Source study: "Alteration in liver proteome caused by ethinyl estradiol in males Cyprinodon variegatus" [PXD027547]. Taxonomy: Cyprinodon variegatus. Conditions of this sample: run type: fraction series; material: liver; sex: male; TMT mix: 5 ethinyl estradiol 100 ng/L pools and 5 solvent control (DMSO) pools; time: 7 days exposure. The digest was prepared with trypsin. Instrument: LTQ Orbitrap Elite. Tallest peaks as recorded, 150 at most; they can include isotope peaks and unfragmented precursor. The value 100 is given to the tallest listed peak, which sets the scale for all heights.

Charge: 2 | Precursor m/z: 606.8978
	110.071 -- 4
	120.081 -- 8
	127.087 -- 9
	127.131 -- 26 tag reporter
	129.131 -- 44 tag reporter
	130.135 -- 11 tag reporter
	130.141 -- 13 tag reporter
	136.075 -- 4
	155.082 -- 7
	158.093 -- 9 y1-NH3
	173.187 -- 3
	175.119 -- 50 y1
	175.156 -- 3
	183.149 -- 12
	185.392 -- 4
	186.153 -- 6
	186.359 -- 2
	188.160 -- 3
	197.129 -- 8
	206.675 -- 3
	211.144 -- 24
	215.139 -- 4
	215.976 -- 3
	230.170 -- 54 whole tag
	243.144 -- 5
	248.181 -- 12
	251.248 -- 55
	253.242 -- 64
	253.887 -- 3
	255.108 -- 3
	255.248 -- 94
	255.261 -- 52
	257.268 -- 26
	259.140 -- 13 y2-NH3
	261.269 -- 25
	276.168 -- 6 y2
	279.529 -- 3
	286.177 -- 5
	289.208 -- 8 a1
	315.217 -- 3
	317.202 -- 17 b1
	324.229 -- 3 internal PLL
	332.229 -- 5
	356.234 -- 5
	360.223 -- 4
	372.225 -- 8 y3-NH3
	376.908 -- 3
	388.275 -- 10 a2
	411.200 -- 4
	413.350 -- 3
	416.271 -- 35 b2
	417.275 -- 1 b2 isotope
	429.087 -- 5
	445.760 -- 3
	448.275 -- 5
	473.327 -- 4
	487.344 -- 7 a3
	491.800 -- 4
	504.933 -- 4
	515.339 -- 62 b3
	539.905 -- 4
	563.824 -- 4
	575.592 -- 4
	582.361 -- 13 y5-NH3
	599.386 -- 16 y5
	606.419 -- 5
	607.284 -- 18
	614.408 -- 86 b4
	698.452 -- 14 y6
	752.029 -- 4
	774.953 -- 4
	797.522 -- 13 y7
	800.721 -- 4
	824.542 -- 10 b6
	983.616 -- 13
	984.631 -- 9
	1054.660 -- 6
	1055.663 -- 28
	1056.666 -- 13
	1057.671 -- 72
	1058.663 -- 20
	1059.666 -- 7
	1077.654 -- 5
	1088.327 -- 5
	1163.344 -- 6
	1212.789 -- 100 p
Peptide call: (+229.16)-SVVVPLLTR 99%
Mods: a TMT 6/10/11-plex tag on the N-terminus
Theoretical neutral mass: 1211.7804 Da
Mass error: +0.5 ppm
Bond coverage: 7 of 8
Order not shown by the fragments: P5-L6